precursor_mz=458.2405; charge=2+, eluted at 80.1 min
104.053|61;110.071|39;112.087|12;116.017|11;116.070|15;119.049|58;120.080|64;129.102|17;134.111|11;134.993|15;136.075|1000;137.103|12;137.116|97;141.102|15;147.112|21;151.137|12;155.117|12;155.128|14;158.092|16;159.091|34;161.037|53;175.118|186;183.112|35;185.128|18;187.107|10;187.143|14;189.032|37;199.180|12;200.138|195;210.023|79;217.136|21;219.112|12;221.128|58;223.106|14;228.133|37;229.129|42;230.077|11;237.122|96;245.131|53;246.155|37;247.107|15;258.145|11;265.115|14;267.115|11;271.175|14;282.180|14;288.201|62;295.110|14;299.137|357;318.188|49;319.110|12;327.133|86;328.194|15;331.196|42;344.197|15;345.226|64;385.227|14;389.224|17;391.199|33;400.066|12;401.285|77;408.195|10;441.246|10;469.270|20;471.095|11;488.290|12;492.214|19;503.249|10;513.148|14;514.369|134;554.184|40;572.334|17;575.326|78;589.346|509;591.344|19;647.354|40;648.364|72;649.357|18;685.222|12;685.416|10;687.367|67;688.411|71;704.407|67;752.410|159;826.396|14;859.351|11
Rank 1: YYMLVAR
Conf.: very likely, 95%
PTMs: none
Chemical formula: C43H66N10O10S
Theoretical neutral mass: 914.4684 Da
Mass error: -2.1 ppm
Protein match: Major facilitator superfamily domain-containing protein 8 (MFSD8, Q8NHS3)
Location: 133-139
Precursor neutral mass: 914.466 Da
Interpreted peaks:
  104.053 Imm-M
  112.087 Imm-R-NH3
  136.075 Imm-Y
  158.092 y1-NH3
  175.118 y1
  217.136 internal-ML-CO
  229.129 y2-NH3
  245.131 internal-ML
  246.155 y2
  267.115 internal-YM-CO
  295.110 internal-YM
  299.137 a2
  327.133 b2
  328.194 y3-NH3
  344.197 internal-MLV
  345.226 y3
  408.195 internal-YML
  589.346 y5
  752.410 y6

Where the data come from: Derived from Homo sapiens. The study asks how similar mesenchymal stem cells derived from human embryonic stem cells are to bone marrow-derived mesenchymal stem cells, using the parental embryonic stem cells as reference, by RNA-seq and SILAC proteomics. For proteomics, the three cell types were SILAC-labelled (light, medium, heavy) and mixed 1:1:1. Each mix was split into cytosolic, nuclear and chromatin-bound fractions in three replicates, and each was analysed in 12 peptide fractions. Recorded for this sample: material: cultured cells; method: SILAC triplex (light, medium, heavy), Q Exactive HCD DDA; mixed cell types: embryonic stem cells, embryonic stem cell-derived MSC, bone marrow-derived MSC; extract: cytosolic protein fraction; fraction: 11. The proteins were cleaved with trypsin. Fragmented using HCD.